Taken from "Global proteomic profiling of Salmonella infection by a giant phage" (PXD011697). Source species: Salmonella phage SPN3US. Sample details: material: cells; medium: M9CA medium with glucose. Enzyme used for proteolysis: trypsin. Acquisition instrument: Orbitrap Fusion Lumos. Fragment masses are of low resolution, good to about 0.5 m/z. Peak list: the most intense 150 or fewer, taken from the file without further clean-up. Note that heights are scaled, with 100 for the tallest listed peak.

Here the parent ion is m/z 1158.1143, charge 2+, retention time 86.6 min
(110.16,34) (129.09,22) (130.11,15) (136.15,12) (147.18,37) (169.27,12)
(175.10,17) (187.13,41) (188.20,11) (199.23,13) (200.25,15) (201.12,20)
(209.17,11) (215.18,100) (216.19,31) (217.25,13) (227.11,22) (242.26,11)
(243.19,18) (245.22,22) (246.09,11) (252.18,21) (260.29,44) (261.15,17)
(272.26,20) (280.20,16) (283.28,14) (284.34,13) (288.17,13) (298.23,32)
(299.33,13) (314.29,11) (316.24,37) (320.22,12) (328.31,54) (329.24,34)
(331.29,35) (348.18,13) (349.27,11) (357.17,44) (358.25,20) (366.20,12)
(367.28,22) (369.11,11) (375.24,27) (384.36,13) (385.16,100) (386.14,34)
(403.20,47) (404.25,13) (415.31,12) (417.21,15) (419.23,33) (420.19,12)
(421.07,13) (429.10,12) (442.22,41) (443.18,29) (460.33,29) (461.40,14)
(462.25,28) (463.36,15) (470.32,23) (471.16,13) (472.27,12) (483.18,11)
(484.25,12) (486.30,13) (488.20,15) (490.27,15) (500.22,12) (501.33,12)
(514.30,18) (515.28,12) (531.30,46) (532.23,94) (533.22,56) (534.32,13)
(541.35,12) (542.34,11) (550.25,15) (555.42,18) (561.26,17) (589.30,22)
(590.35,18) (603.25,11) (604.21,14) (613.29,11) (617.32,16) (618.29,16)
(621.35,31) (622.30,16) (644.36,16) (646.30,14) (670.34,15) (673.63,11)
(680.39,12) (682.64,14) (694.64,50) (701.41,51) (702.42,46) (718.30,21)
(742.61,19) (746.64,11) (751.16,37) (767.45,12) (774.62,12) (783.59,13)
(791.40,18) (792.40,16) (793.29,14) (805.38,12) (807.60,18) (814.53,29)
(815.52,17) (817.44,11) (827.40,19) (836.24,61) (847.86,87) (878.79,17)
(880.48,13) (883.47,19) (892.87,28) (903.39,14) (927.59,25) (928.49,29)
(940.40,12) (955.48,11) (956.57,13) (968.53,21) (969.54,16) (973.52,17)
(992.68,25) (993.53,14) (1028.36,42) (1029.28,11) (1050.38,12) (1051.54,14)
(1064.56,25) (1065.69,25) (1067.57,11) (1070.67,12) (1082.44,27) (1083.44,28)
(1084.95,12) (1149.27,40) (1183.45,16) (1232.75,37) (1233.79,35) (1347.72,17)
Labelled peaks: none made
Assignment: no peptide assigned
Neutral mass: 2314.214 Da